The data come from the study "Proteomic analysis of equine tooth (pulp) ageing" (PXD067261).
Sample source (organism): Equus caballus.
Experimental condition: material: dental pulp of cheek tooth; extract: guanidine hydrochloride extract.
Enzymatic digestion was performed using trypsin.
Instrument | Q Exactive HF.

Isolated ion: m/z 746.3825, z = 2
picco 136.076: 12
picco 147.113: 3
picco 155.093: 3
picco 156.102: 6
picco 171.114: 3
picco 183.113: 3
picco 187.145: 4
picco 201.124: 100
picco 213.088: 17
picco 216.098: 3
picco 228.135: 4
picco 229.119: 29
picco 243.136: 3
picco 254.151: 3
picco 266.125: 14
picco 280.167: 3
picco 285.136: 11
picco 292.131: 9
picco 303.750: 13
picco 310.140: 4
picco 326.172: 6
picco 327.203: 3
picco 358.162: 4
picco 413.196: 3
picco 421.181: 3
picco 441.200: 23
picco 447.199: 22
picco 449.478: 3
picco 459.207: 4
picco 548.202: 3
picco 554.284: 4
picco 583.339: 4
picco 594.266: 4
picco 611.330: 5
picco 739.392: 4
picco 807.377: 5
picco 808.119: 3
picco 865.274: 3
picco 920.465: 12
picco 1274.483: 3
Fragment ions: {"y(2)": 310.14, "y(3)": 447.20, "y(4)": 594.27, "y(6)": 807.38, "y(7)": 920.47, "b(2)": 229.12, "b(3)": 358.16, "b(4)": 459.21, "y(2)-H2O": 292.13, "b(4)-H2O": 441.20, "b(5)-H2O": 554.28, "a(2)": 201.12, "int IN": 228.14, "int IE": 243.14, "int HQ": 266.13, "int FH": 285.14, "int INV": 327.20, "int FHQ": 413.20, "imm. Y": 136.08}
Peptide: DIETIINVFHQY
Confidence in the match: 0.70
Other possibilities: DLETIINVFHQY (prob. 0.30)
These differ only by I and L, which have the same mass.